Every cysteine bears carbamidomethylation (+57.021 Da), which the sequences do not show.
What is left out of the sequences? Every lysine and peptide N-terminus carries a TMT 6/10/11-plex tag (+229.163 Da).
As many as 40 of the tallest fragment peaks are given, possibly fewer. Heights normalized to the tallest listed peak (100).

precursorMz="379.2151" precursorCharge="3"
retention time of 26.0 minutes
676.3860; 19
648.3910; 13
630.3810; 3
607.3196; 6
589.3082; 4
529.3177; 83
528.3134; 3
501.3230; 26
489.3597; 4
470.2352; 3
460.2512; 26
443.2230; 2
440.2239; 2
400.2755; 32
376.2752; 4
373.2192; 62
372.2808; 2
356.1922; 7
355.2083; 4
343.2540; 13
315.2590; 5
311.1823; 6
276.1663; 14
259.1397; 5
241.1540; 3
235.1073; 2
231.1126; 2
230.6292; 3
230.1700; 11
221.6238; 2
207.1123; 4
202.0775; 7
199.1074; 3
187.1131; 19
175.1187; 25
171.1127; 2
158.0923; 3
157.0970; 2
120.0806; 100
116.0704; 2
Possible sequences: {"LGEFSPTR": "99%"}
Modified residues: only the fixed ones
Molecular formula: C48[13C]4H83N12[15N]O15
Mass error: -0.1 ppm
Share of listed intensity explained: 93%
Bonds covered: 7 of 7
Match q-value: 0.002
Protein: Small ribosomal subunit protein uS19 (rpsS, A0A0N0IVC5)
Neutral mass: 1134.623 Da
Marked peaks: 120.08 [immonium F], 529.32 [b3], 373.22 [y3], 400.28 [b2], 460.25 [y4], 501.32 [a3], 175.12 [y1], 187.11 [y3^2], 676.39 [b4], 276.17 [y2], 343.25 [b1], 648.39 [a4], 230.17 [cleaved tag], 356.19 [y3-NH3], 607.32 [y5], 315.26 [a1], 259.14 [y2-NH3], 207.11 [internal FS-CO], 589.31 [y5-H2O], 355.21 [y3-H2O], 158.09 [y1-NH3], 230.63 [y4^2], 199.11 [internal PT], 221.62 [y4-H2O^2], 443.22 [y4-NH3], 171.11 [internal PT-CO], 372.28 [a2], 235.11 [internal FS]

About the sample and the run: Organism(s): Chryseobacterium sp. P567. Sample conditions: strain: WX1; material: cells; time: 24 h; medium: doxycycline degradation medium. The sample was digested using trypsin. Mass spectrometer Orbitrap Exploris 480, fragmentation HCD.